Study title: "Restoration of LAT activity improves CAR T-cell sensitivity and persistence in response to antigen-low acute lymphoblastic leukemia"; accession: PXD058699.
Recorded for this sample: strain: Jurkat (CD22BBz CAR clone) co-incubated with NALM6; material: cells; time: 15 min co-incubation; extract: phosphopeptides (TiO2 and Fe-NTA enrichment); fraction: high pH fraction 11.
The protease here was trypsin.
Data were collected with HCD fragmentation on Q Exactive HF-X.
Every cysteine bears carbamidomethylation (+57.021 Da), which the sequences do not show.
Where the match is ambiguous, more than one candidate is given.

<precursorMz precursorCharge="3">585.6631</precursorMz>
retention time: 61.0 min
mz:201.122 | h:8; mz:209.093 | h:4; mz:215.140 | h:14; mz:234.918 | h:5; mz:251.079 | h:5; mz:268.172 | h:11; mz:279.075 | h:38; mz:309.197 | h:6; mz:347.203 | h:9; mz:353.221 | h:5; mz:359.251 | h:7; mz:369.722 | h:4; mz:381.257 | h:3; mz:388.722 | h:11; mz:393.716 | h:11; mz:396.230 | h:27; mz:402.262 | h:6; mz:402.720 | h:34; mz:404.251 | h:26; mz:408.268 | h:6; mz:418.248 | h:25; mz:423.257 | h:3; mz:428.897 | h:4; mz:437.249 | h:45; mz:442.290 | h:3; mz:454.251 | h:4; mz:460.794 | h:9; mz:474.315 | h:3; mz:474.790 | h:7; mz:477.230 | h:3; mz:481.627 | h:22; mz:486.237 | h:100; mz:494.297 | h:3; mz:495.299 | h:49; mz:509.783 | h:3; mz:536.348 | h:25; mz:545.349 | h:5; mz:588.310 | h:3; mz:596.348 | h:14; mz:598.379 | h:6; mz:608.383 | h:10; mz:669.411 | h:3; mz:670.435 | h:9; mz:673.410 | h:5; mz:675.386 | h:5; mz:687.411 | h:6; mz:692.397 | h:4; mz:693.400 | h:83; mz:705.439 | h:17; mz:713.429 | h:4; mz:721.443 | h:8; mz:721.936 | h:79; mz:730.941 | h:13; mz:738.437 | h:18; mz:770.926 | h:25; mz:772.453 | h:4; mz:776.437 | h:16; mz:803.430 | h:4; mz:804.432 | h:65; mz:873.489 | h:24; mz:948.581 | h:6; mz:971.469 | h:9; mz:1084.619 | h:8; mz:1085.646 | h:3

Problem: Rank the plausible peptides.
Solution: LTPVR(+6)PAAAS(ph)PIVSGAR(+6) (prob. 0.99)

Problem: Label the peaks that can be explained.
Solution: y3 (309.197), y4 (396.230), y5 (495.299), y6 (608.383), y7 (705.439), y7++ (353.221), y15++ (770.926), b2 (215.140), b6 (670.435), y12-H3PO4 (1084.619), y14-H3PO4++ (673.410), y15-H3PO4++ (721.936), y16-H3PO4++ (772.453), internal PVR(+6) (359.251), internal PVR(+6)PAA (598.379)

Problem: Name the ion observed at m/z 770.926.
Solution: m/z 770.926 = y15++; the last 15 residues (PVRPAAASPIVSGAR), charge 2+.

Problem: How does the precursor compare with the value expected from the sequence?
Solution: The mass error is +1.8 ppm, as the calculated m/z is 585.6620.

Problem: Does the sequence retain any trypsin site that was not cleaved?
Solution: It has none.